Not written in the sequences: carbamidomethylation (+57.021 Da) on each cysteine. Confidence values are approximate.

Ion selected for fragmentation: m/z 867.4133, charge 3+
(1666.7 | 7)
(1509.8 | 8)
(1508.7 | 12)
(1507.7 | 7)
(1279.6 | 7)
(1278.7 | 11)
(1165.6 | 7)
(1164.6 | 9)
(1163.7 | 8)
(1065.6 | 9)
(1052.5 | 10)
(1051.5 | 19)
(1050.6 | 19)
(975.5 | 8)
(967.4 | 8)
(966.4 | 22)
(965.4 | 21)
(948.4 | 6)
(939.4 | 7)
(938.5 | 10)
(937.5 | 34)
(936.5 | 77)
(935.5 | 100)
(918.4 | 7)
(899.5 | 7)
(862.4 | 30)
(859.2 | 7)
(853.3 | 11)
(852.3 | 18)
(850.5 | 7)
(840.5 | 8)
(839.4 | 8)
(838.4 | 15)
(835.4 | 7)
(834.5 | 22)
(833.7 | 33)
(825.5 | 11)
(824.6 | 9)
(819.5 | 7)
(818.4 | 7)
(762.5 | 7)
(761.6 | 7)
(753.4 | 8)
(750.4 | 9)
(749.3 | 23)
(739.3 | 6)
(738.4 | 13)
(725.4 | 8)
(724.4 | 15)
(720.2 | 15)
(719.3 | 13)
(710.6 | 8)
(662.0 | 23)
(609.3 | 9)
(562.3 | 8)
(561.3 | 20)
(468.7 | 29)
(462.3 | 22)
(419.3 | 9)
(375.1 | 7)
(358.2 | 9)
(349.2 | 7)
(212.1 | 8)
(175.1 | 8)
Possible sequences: unidentified
Measured neutral mass: 2599.218 Da

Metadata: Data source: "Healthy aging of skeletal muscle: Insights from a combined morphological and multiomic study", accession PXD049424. The biological material was derived from Homo sapiens. Cryosections lysed in SDS buffer with sonication, reduced (TCEP), alkylated (IAA), S-Trap trypsin digestion; nano-LC C18 120 min gradient, DIA acquisition on Orbitrap with iRT standards; MaxQuant library-based LFQ. The sample: material: skeletal muscle biopsy; clinical group: healthy (no neuromuscular disorder); extract: whole tissue protein lysate, tryptic digest. The protein sample was treated with trypsin for digestion. Which instrument and fragmentation? Orbitrap Fusion Lumos and HCD. Fragment tolerance: 0.5 m/z.